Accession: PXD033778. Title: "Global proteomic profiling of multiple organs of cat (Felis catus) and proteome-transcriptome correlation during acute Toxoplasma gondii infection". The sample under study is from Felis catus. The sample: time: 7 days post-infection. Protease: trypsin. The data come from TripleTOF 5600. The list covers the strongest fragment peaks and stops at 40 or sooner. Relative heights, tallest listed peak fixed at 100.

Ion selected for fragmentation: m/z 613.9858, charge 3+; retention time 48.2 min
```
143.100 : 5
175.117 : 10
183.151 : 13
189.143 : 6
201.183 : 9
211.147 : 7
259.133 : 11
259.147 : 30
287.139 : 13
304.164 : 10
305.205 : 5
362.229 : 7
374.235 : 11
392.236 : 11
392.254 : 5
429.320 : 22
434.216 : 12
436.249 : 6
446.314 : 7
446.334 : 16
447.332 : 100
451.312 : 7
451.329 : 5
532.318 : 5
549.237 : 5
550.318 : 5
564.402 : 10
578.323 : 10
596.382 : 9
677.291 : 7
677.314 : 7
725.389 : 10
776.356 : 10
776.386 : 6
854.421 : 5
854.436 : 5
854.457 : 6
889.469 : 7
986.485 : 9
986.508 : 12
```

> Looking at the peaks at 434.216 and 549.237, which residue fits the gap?
A gap of 115.021 fits aspartate (D), residue mass 115.027.

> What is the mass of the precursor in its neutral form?
1838.936 Da; that is (m/z − 1.00728) times 3.

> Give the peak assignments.
* 175.117 = y1
* 434.216 = y3
* 549.237 = y4
* 550.318 = a2
* 578.323 = b2
* 677.314 = y5
* 725.389 = b3
* 776.386 = y6
* 854.436 = b4
* 889.469 = y7
* 986.508 = y8

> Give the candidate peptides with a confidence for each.
[+304.2054]-SWFEPLVQDMQR, very high

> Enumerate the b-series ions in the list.
b2, b3 and b4.

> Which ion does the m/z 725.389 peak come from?
Assignment for m/z 725.389: b3, i.e. the first 3 residues (SWF), charge 1+.

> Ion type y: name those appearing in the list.
y1, y3, y4, y5, y6, y7 and y8.